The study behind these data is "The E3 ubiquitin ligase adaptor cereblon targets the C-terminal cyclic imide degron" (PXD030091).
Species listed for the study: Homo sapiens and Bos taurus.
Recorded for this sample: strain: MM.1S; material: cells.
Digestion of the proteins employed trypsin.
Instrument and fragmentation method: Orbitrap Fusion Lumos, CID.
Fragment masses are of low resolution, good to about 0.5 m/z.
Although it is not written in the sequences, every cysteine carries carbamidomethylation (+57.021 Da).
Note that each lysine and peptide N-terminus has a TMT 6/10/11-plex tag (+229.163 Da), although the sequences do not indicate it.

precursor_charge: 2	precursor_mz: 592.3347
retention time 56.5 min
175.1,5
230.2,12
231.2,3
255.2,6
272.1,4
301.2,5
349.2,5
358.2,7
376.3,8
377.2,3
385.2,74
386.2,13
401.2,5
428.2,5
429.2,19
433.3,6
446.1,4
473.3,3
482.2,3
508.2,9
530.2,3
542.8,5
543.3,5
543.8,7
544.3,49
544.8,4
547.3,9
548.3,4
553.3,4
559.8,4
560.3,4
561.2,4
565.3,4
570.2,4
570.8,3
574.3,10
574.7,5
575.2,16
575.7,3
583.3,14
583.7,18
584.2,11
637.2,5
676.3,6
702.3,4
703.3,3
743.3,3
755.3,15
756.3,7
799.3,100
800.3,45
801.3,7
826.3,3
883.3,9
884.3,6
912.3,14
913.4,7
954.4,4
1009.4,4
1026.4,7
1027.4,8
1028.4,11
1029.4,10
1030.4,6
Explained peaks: [(175.1, "y(1) +R"), (272.1, "y(2) +P"), (385.2, "y(3) +L"), (755.3, "y(7)"), (826.3, "y(8) +A"), (883.3, "y(9) +G"), (301.2, "b(1) +A"), (358.2, "b(2) +G"), (429.2, "b(3) +A"), (799.3, "b(7)"), (912.3, "b(8) +L"), (1009.4, "b(9) +P"), (255.2, "y(2)-NH3"), (482.2, "y(4)-H2O"), (508.2, "b(4)-H2O"), (401.2, "a(3)"), (583.3, "prec-H2O^2+"), (386.2, "y(3) isotope"), (756.3, "y(7) isotope"), (800.3, "b(7) isotope"), (884.3, "y(9) isotope"), (913.4, "b(8) isotope")]
Sequences that fit:
  AGAPTGDLPR [very high]
PTMs: only the fixed ones
Formula: C48[13C]4H87N14[15N]O16
Calculated mass: 1182.6560 Da
Error: -1.0 ppm
Share of listed intensity explained: 56%
Bonds covered: 6 of 9
From protein: Proteasome subunit beta type-9 (PSMB9, P28065)
Protein positions: 4-13
Precursor neutral mass: 1182.655 Da
Residues whose order the peaks leave open: P4-D7